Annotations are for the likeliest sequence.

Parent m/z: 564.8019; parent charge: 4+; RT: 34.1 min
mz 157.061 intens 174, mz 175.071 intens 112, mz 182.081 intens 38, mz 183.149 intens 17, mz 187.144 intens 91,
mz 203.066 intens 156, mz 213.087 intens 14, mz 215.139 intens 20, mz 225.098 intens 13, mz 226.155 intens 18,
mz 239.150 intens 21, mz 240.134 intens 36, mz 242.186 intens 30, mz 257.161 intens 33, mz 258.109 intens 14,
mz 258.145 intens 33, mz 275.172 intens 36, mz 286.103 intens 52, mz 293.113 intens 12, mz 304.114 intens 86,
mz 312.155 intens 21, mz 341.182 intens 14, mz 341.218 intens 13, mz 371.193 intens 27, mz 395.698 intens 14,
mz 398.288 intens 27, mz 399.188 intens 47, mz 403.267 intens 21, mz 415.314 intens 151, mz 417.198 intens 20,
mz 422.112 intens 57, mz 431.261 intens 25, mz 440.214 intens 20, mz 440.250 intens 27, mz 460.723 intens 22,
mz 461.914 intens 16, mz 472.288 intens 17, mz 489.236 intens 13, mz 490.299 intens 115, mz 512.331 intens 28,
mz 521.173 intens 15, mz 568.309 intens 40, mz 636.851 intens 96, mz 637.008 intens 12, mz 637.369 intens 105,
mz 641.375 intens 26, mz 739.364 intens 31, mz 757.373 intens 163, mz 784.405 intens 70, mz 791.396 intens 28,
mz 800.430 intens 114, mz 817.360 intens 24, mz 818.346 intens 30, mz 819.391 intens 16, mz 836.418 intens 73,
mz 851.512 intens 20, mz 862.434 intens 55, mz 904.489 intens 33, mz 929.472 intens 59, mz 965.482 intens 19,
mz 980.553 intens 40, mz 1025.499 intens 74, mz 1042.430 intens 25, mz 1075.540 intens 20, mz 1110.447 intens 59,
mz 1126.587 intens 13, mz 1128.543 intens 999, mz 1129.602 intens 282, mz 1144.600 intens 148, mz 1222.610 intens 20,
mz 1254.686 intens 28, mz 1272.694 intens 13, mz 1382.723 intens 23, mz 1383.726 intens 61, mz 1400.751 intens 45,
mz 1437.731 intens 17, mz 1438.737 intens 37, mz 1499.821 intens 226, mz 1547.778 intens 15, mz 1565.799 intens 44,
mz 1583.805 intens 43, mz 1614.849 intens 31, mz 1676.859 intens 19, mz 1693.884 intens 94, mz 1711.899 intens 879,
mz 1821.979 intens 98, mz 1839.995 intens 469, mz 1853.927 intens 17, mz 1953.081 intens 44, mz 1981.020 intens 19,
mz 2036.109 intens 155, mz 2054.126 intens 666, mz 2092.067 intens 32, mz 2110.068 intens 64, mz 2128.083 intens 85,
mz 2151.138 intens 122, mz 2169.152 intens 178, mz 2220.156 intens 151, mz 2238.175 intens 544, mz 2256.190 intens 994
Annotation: 175.071 -> a2, 187.144 -> internal TI-CO, 203.066 -> b2, 213.087 -> internal PD, 215.139 -> internal TI, 226.155 -> internal KP, 242.186 -> internal IK, 257.161 -> y2-H2O, 258.145 -> y2-NH3, 275.172 -> y2, 286.103 -> b3-H2O, 293.113 -> internal EY, 304.114 -> b3, 312.155 -> internal PDV, 341.182 -> internal KPD, 399.188 -> b4-H2O, 403.267 -> y3, 417.198 -> b4, 440.214 -> internal PDVQ, 440.250 -> internal KPDV, 472.288 -> y4-H2O, 490.299 -> y4, 568.309 -> internal PDVQK, 636.851 -> y10 2+, 637.369 -> y5, 739.364 -> b7-H2O, 757.373 -> b7, 800.430 -> y6, 929.472 -> y7, 1126.587 -> y9-H2O, 1144.600 -> y9, 1254.686 -> y10-H2O, 1272.694 -> y10, 1383.726 -> y11-NH3, 1400.751 -> y11, 1499.821 -> y12, 1614.849 -> y13, 1693.884 -> y14-H2O, 1711.899 -> y14, 1821.979 -> y15-H2O, 1839.995 -> y15, 1853.927 -> b16, 1953.081 -> y16, 2036.109 -> y17-H2O, 2054.126 -> y17, 2092.067 -> b18-H2O, 2110.068 -> b18, 2151.138 -> y18-H2O, 2169.152 -> y18, 2256.190 -> prec
Best candidate: SDTIKPDVQKSKEYFSKQK
Posterior probability: 99%
Runners-up: none close
Modified residues: none | Monoisotopic mass: 2255.1798 Da | Error: -0.6 ppm | Explained intensity: 62% | Backbone bonds with an ion: 17 of 18 | Protein: Peroxiredoxin-1 (PRDX1, Q06830) | Order not shown by the fragments: S11-K12

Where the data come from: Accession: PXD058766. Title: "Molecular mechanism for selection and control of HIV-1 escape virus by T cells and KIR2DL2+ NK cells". Species listed for the study: Homo sapiens and Human immunodeficiency virus 1. Conditions of this sample: strain: CD4.221-C*12:02; material: B lymphoblastoid cells; treatment: HIV-1 NL4-3 PolV472A infection; genotype: virus Pol V472A mutant; time: 3 days post infection; extract: HLA class I peptides (W6/32 immunoprecipitation); fraction: odd fraction pool. A protease was not used on the sample before the peptides were measured. The mass spectrometer was Q Exactive HF.